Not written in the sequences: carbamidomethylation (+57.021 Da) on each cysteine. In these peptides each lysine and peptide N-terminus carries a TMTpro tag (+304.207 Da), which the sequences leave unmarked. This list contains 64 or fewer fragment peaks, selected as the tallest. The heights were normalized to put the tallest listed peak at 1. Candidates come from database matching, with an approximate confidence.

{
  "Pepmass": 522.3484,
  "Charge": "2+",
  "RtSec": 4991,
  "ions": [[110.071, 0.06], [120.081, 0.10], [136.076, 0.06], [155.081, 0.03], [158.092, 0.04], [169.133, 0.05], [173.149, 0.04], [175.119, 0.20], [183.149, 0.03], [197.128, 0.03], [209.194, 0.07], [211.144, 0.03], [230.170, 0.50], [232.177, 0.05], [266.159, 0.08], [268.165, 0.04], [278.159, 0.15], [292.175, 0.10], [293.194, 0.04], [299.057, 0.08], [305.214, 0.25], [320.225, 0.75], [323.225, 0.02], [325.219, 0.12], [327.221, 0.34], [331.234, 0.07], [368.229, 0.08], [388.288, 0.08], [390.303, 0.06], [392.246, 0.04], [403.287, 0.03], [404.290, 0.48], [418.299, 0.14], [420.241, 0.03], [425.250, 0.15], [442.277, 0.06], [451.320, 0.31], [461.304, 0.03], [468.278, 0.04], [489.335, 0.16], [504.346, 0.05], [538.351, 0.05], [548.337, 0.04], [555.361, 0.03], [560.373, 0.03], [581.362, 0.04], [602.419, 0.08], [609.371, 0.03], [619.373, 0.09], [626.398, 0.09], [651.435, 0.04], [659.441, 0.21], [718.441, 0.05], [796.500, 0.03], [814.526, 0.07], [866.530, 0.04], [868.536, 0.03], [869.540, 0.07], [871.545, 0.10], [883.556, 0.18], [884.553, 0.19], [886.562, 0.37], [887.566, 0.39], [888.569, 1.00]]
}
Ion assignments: y1 +R at 175.12; y4 +GPL at 442.28; y5 +I at 555.36; y6 +A at 626.40; b1 +I at 418.30; b2 +A at 489.34; b3 +I at 602.42; b4 +G at 659.44; y1-17 at 158.09; y3-17 at 368.23; y4-17 at 425.25; y6-17 at 609.37; a1 at 390.30; intact tag at 305.21
Proposed sequence: IAIGPLR, probable
PTMs: only the fixed ones | Precursor mass error: -0.1 ppm | Explained intensity: 19% | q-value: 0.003 | Species: Mus musculus | Neutral mass: 1042.682 Da | Order not fixed by the main ion series: P5-L6

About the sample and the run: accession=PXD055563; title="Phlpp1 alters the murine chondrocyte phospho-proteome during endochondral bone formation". Biological source: Mus musculus. Experimental condition: material: chondrocytes; extract: total protein (unenriched); fraction: 04. Proteolysis: trypsin. The mass spectrometer used for acquisition was Orbitrap Fusion Lumos.